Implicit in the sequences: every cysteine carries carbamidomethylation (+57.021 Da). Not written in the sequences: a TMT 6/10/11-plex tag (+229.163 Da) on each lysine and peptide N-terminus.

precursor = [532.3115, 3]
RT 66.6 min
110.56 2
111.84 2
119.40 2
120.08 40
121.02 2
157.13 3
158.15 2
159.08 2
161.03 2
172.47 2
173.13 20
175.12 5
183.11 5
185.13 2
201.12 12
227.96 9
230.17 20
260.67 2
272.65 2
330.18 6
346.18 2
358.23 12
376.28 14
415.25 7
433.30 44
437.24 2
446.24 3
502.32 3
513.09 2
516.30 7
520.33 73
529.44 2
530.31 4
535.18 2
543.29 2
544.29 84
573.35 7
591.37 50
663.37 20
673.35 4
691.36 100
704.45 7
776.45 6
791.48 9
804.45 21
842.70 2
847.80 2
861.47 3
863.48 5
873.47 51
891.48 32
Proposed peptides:
#1 QGEFISLASGK 0.99
Modifications: only the fixed ones
Calculated mass: 1593.9132 Da
Error: -0.3 ppm
Explained intensity: 91%
Backbone bonds with an ion: 10 of 10
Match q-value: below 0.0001
Measured neutral mass: 1593.913 Da
Stretches of unproven order: none
Identified fragments: 120.08 = imm. F; 157.13 = internal-LA-CO; 159.08 = internal-AS; 173.13 = internal-IS-CO; 183.11 = internal-IS-H2O; 185.13 = internal-LA; 201.12 = internal-IS; 230.17 = whole tag; 260.67 = y3 2+; 358.23 = b1; 376.28 = y1; 415.25 = b2; 433.30 = y2; 502.32 = y3-H2O; 516.30 = a3; 520.33 = y3; 544.29 = b3; 573.35 = y4-H2O; 591.37 = y4; 663.37 = a4; 673.35 = b4-H2O; 691.36 = b4; 704.45 = y5; 776.45 = a5; 791.48 = y6; 804.45 = b5; 863.48 = a6; 873.47 = b6-H2O; 891.48 = b6

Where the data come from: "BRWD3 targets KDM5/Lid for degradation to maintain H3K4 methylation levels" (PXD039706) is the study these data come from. The sample was taken from Drosophila melanogaster. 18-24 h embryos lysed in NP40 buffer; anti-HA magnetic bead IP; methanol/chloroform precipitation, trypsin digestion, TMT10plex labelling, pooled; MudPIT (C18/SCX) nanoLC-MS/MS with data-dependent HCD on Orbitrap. Recorded for this sample: material: embryos; time: 18-24 h after egg laying; extract: anti-HA immunoprecipitation; mixed conditions: BRWD3-HA IP and Oregon-R control IP, 3 replicates each. Enzymatic digestion was performed using trypsin. MS/MS on Orbitrap Fusion, fragmentation by HCD.